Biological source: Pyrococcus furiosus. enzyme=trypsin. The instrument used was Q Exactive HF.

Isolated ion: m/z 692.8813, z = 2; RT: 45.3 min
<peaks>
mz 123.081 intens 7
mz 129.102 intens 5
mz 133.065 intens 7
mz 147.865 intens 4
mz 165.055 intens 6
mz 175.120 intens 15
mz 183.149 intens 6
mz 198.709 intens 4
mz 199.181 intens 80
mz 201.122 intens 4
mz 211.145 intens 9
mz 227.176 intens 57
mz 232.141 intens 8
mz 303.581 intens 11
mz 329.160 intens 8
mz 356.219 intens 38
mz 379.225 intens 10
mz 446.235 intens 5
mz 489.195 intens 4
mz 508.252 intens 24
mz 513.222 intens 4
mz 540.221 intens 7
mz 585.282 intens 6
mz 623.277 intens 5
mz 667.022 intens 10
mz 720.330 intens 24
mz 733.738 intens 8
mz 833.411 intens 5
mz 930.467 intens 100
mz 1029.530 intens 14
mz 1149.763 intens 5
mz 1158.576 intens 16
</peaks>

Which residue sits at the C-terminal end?
Arginine (R)

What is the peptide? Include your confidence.
LIEVPLPDFEGR
Estimated probability: 99%
Other candidates: -

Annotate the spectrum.
175.120	y1
183.149	internal PL-CO
199.181	a2
211.145	internal PL
227.176	b2
232.141	y2
356.219	b3
489.195	internal PDFE
508.252	y4
623.277	y5
720.330	y6
833.411	y7
930.467	y8
1029.530	y9
1158.576	y10